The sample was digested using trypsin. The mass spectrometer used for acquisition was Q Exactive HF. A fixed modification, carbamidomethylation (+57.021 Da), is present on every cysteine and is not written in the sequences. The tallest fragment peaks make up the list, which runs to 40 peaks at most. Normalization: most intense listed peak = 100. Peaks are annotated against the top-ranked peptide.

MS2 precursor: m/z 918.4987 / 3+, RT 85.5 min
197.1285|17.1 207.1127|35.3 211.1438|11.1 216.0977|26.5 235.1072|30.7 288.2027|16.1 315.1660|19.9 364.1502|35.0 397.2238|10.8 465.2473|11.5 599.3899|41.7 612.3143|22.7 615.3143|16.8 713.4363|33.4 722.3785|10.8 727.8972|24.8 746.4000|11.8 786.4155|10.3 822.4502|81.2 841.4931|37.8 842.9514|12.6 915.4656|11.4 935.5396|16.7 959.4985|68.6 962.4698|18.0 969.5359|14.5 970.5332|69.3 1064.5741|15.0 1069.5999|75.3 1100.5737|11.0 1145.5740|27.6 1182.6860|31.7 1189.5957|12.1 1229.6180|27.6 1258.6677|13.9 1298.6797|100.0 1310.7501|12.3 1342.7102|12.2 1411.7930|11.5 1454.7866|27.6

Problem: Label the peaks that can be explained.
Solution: y2 288.2027 | y5 599.3899 | y6 713.4363 | y7 841.4931 | y8 970.5332 | y9 1069.5999 | y10 1182.6860 | y11 1310.7501 | y12 1411.7930 | b2 216.0977 | b3 315.1660 | b9 969.5359 | b10 1100.5737 | b11 1229.6180 | b11^2+ 615.3143 | b12 1342.7102 | b13^2+ 722.3785 | b14^2+ 786.4155 | b15^2+ 842.9514

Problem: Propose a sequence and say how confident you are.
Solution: SQVLGNKIEMEITQLVEQNPTLLR
ID confidence: 99%

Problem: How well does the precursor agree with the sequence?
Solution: The theoretical m/z is 918.5004, which gives an error of -1.8 ppm.

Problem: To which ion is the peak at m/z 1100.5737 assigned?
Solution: Peak at m/z 1100.5737, assigned b10: the first 10 residues (SQVLGNKIEM), charge 1+.

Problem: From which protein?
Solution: Tropomodulin (A0A7M7T6F5), residues 373 to 396; it is shared, with other genes numbering 12.

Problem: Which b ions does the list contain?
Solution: b2, b3, b9, b10, b11, b12, b13, b14 and b15.